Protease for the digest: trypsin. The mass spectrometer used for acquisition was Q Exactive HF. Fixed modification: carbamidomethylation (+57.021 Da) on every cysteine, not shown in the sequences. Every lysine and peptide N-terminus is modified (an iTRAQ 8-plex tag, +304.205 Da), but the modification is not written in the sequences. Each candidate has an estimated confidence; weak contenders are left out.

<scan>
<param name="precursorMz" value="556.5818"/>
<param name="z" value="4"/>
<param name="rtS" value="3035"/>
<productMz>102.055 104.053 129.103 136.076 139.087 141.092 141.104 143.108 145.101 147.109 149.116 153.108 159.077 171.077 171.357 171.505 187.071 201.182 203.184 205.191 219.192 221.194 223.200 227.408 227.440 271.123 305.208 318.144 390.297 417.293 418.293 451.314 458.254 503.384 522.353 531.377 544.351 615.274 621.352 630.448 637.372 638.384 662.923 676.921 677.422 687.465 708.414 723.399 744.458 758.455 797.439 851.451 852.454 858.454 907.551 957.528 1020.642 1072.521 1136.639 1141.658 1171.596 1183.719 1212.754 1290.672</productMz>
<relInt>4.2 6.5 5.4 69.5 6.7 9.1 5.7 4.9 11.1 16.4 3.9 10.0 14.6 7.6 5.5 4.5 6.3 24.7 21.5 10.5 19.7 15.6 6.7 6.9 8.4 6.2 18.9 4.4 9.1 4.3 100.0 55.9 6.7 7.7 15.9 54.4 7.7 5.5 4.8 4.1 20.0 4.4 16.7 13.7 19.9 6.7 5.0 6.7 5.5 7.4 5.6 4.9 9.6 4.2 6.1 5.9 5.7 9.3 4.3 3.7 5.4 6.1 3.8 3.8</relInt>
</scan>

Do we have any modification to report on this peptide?
The answer is no.

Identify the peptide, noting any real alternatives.
LIVGLMRPPAYADAK [near certain]

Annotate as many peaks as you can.
immonium M = 104.05; immonium Y = 136.08; internal AD-CO = 159.08; internal AD = 187.07; a1 = 390.30; b1 = 418.29; y1 = 451.31; internal GLMR = 458.25; a2 = 503.38; y2 = 522.35; b2 = 531.38; b7(2+) = 544.35; internal PPAYAD = 615.27; b3 = 630.45; y3 = 637.37; b10(2+) = 676.92; b10(2+) 13C = 677.42; b4 = 687.47; y4 = 708.41; b11(2+) = 758.46; y12(2+) = 797.44; y8 = 1136.64